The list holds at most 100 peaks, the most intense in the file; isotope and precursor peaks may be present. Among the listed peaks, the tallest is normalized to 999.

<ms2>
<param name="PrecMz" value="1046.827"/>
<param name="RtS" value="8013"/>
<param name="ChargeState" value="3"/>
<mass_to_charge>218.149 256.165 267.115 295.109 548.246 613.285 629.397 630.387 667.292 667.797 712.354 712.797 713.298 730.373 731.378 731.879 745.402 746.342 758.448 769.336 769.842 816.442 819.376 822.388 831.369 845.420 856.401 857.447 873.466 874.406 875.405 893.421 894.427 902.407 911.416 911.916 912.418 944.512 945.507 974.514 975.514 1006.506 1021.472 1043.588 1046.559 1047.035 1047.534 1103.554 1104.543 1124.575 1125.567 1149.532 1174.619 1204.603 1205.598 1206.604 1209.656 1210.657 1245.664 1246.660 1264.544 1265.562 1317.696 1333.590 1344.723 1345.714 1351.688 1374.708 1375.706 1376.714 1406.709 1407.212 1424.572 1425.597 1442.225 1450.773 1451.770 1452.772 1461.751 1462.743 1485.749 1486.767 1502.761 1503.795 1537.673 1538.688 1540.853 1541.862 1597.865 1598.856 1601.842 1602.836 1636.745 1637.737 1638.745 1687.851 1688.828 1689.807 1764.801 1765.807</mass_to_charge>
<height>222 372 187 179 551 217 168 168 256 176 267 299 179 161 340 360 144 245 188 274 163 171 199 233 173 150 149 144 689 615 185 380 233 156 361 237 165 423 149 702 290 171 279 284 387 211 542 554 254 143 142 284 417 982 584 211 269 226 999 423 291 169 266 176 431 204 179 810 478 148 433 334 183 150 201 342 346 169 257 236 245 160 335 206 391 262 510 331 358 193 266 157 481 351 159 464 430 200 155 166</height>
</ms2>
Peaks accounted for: 218.149 is y2, 630.387 is y6, 745.402 is y7, 816.442 is y8, 873.466 is y9, 974.514 is y10, 1103.554 is y11, 1204.603 is y12, 1317.696 is y13, 1374.708 is y14, 1502.761 is y15, 1601.842 is y16, 548.246 is b4, 746.342 is b6, 874.406 is b7, 1021.472 is b8, 1149.532 is b9, 1264.544 is b10, 1424.572 is b11, 712.797 is b11++, 1537.673 is b12, 769.336 is b12++, 1636.745 is b13, 1764.801 is b14, 911.416 is b15++, 1485.749 is y15-NH3, 856.401 is b7-H2O, 902.407 is b15-H2O++, 713.298 is b11++ iso1, 769.842 is b12++ iso1, 875.405 is b7 iso1, 911.916 is b15++ iso1, 912.418 is b15++ iso2, 975.514 is y10 iso1, 1205.598 is y12 iso1, 1206.604 is y12 iso2, 1375.706 is y14 iso1, 1376.714 is y14 iso2, 1538.688 is b12 iso1, 1602.836 is y16 iso1, 1637.737 is b13 iso1, 1638.745 is b13 iso2, 1765.807 is b14 iso1
Match: ERFDPTQFQDC(cam)IVQGLTETGADLEAVAK
Match confidence: 90%
Could also be: none close
Formula: C135H212N36O48S
Calculated mass: 3137.4975 Da
Likely also present: YMNSGPVVAMVWEGLNVVK, 2+, precursor 1047.03. Ions: 295.109 is b2, 629.397 is y6, 944.512 is y8, 1043.588 is y9, 1174.619 is y10, 1245.664 is y11, 1344.723 is y12, 1540.853 is y14, 1597.865 is y15

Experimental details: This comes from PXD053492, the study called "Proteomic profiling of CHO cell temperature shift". Origin (species): Cricetulus griseus. Experimental condition: strain: CHO-K1 (monoclonal antibody producing); material: cells; medium: SFM-II; treatment: temperature shift to 31 °C. The proteins had been digested by trypsin. Acquisition: HCD on Orbitrap Eclipse.